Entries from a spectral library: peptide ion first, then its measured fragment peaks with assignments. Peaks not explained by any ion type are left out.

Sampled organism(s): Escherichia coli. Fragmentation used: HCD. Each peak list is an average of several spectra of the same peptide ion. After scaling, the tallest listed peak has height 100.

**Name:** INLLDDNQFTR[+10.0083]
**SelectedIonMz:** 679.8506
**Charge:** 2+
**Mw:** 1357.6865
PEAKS
x 101.0710; i 8; ann imm(Q)
x 120.0807; i 24; ann imm(F)
x 185.1268; i 29; ann y1
x 200.1389; i 33; ann a2
x 211.1072; i 23; ann b2-NH3
x 228.1336; i 100; ann b2
x 243.1080; i 7; ann NQ internal
x 286.1741; i 9; ann y2
x 341.2173; i 14; ann b3
x 433.2421; i 8; ann y3
x 473.1615; i 5; ann DDNQ internal
x 561.3004; i 9; ann y4
x 658.3163; i 6; ann y5-NH3
x 675.3429; i 47; ann y5
x 790.3693; i 30; ann y6
x 888.3726; i 5; ann y7-NH3
x 905.3963; i 43; ann y7
x 1018.4797; i 27; ann y8
x 1131.5636; i 12; ann y9
x 1132.5652; i 12; ann y9 isotope
Certainty: 99%

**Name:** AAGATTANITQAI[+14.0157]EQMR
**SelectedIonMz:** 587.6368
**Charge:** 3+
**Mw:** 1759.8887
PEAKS
x 143.0816; i 52; ann b2
x 175.1189; i 93; ann y1
x 434.2183; i 44; ann y3
x 563.2592; i 97; ann y4
x 690.3605; i 85; ann y5
x 761.3973; i 100; ann y6
x 889.4551; i 64; ann y7
x 990.4977; i 53; ann y8
Certainty: 99%